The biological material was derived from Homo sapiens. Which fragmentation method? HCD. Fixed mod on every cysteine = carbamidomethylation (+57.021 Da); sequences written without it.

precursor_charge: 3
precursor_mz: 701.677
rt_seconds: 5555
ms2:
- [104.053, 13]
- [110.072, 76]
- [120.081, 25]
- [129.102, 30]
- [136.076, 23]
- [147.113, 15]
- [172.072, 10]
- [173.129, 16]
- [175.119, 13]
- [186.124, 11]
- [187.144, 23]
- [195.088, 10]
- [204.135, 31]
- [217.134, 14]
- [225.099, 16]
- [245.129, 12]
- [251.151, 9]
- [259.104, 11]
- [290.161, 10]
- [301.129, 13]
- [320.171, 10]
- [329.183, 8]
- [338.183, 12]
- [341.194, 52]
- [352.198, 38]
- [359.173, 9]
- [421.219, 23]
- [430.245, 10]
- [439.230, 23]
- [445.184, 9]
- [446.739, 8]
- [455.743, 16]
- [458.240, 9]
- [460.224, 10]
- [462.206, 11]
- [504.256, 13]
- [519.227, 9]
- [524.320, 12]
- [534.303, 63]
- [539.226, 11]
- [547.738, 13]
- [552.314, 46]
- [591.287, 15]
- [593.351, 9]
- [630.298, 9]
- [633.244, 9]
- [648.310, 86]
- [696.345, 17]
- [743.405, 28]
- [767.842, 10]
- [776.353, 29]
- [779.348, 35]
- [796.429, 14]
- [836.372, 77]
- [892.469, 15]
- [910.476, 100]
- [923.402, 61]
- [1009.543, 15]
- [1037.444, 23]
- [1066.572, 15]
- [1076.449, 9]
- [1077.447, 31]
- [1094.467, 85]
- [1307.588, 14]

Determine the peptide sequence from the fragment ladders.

With a charge of 3+, the precursor at m/z 701.677 amounts to 2102.009 Da as a neutral molecule.

y-ion series, C-terminus onward, starting at 19.018 (water plus a proton):
y1 147.113: +128.095 = K
y2 204.135: +57.022 = G
y3 341.194: +137.059 = H
y4 504.256: +163.062 = Y
y5 591.287: +87.031 = S
y6 648.310: +57.023 = G
y7 779.348: +131.038 = M
y8 836.372: +57.024 = G
y9 923.402: +87.030 = S
y10 1037.444: +114.042 = N
y11 1094.467: +57.023 = G
y(n) 1307.588: +213.121 = a mass that would fit G + R, or N + V
The gap from the last y ion to the whole peptide (MH+) is 795.43, which corresponds to a stretch that the mass alone does not identify

b ladder, starting at 1.007 for a proton, read from the N-terminus:
b(n) 352.198: +351.191 = a stretch that the mass alone does not identify
b(n) 439.230: +87.032 = S
b(n) 552.314: +113.084 = L/I
b(n) 796.429: +244.115 = a mass that would fit F + P, or L/I + M
b(n) 910.476: +114.047 = a mass that would fit N, or G + G
b(n) 1009.543: +99.067 = V
b(n) 1066.572: +57.029 = G

These steps get as far as {351.191}SL{244.115}{114.047}VGNSGMGSYHGK, leaving the gaps open. Leu and Ile weigh the same, so both are written L.

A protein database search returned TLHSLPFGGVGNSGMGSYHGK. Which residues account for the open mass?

The gap of 351.191 is TLH, calculated 351.191.
The gap of 244.115 is PF, calculated 244.121.
The gap of 114.047 is GG, calculated 114.043.
Peptide mass: 2102.000 Da (calculated).

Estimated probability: 99%
Fragment assignments:
y1 147.113
y2 204.135
y3 341.194
y4 504.256
y5 591.287
y6 648.310
y7 779.348
y8 836.372
y9 923.402
y9(2+) 462.206
y10 1037.444
y10(2+) 519.227
y11 1094.467
y11(2+) 547.738
y14 1307.588
y16(2+) 776.353
b3 352.198
b4 439.230
b5 552.314
b7 796.429
b9 910.476
b9(2+) 455.743
b10 1009.543
b11 1066.572
y1-H2O 129.102
y2-H2O 186.124
y6-H2O 630.298
y11-H2O 1076.449
y11-NH3 1077.447
y11-NH3(2+) 539.226
y16-NH3(2+) 767.842
b4-H2O 421.219
b5-H2O 534.303
b9-H2O 892.469
b9-H2O(2+) 446.739
a2 187.144
a5 524.320
int. GN 172.072
int. HG 195.088
int. PF-CO 217.134
int. HS 225.099
int. PF 245.129
int. LH 251.151
int. GNS 259.104
int. YH 301.129
int. LHS-H2O 320.171
int. LHS 338.183
int. PFGG 359.173
int. GSYH 445.184
int. PFGGV 458.240
imm. M 104.053
imm. H 110.072
imm. F 120.081
imm. Y 136.076